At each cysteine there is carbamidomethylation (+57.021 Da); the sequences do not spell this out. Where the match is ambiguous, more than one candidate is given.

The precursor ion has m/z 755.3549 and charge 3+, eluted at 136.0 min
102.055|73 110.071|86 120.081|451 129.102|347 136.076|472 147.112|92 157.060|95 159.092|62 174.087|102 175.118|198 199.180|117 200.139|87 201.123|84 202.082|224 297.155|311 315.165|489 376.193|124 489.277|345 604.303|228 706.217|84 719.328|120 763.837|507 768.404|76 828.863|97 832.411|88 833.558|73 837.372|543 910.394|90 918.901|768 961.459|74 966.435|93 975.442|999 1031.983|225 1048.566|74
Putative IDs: {"NSIIYFGASAQEELDDISNR with a sodium ion in place of a proton (+21.982 Da) (unlocalised)": "90%"}
Ions assigned: 102.055 [E immonium] | 120.081 [F immonium] | 136.076 [Y immonium] | 174.087 [a2+] | 175.118 [y1+] | 201.123 [int. SI] | 202.082 [b2+] | 297.155 [b3-H2O+] | 315.165 [b3+] | 376.193 [y3+] | 489.277 [y4+] | 604.303 [y5+] | 719.328 [y6+] | 763.837 [y14++] | 828.863 [y15-NH3++] | 832.411 [y7+] | 837.372 [y15++] | 910.394 [y16-NH3++] | 918.901 [y16++] | 961.459 [y8+] | 966.435 [y17-H2O++] | 975.442 [y17++] | 1031.983 [y18++]

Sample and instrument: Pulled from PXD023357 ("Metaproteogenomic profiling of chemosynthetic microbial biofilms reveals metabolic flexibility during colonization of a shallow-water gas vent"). Sample conditions: organism: microbial mat metagenome (Epsilon- and Gammaproteobacteria); material: filamentous microbial biofilm; setting: shallow-water marine gas vent, about 3 m depth; extract: total protein, Laemmli buffer and urea, in-gel trypsin digest; method: label-free nanoLC-MS/MS, C18, Q Exactive HF, data-dependent acquisition. Proteolytic enzyme: trypsin.